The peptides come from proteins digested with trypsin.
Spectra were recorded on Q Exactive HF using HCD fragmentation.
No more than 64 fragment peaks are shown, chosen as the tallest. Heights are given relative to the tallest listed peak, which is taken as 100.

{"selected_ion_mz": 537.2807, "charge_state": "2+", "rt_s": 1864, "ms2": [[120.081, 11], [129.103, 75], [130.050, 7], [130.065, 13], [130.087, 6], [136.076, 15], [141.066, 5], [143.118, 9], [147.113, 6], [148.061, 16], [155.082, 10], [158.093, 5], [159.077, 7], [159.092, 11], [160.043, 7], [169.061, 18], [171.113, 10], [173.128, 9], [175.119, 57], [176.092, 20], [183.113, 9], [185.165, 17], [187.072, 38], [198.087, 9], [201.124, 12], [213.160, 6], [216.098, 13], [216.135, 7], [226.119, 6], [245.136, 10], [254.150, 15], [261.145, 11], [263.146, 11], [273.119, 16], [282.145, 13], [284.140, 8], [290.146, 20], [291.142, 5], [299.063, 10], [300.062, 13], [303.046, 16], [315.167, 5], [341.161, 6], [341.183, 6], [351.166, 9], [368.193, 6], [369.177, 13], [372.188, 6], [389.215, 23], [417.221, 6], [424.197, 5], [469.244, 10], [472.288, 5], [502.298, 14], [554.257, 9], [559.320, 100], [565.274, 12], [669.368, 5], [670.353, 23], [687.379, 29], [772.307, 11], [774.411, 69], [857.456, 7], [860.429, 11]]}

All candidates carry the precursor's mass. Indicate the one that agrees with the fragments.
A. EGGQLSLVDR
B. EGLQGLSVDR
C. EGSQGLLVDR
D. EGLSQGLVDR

Candidate D.

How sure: fairly confident
Peak identities:
559.320 → y5
774.411 → y7
175.119 → y1
187.072 → b2
687.379 → y6
389.215 → y3
670.353 → y6-NH3
290.146 → y2
169.061 → b2-H2O
185.165 → int(LV-CO)
273.119 → y2-NH3
502.298 → y4
282.145 → b3-H2O
216.098 → int(SQ)
369.177 → b4-H2O
201.124 → int(LS)
171.113 → int(GL)
183.113 → int(LS-H2O)
173.128 → int(LS-CO)
143.118 → int(GL-CO)
198.087 → int(SQ-H2O)
554.257 → b6-H2O
159.077 → a2
372.188 → y3-NH3
213.160 → int(LV)
158.093 → y1-NH3
669.368 → y6-H2O